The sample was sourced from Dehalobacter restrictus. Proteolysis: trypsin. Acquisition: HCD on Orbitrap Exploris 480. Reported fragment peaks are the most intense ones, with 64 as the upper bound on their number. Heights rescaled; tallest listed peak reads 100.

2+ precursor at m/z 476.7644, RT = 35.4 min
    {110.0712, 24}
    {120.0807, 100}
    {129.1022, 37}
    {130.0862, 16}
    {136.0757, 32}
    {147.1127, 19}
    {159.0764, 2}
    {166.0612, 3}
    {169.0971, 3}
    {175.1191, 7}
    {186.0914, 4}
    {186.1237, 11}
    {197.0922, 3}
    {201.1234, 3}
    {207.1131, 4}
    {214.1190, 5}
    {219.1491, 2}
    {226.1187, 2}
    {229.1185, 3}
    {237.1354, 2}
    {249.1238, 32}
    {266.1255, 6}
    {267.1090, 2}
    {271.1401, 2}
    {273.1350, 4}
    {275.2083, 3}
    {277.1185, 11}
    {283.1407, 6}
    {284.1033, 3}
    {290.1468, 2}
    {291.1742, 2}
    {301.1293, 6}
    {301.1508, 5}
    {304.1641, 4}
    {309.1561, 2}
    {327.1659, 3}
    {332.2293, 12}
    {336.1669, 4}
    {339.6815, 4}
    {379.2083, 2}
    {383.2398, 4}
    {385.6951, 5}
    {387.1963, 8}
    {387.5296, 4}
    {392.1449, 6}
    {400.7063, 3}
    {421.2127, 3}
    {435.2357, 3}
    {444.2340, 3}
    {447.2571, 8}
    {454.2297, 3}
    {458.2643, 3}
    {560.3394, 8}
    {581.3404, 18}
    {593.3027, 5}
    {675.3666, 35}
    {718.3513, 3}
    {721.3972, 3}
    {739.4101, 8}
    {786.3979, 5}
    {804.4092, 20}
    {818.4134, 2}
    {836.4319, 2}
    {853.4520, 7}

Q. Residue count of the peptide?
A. It contains 9 residues.

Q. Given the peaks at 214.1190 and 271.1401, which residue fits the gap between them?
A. They sit 57.0211 apart, and that matches glycine (G) (residue mass 57.0215).

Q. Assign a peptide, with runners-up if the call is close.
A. VNGTPTHVK 99%

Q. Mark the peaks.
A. y1 = 147.1127; y3 = 383.2398; y5 = 581.3404; y5²⁺ = 291.1742; y7 = 739.4101; y8 = 853.4520; b2 = 214.1190; b3 = 271.1401; y1-H2O = 129.1022; y1-NH3 = 130.0862; y7-H2O = 721.3972; y8-NH3 = 836.4319; b2-NH3 = 197.0922; a2 = 186.1237; internal PTH = 336.1669; internal PTHV = 435.2357; immonium H = 110.0712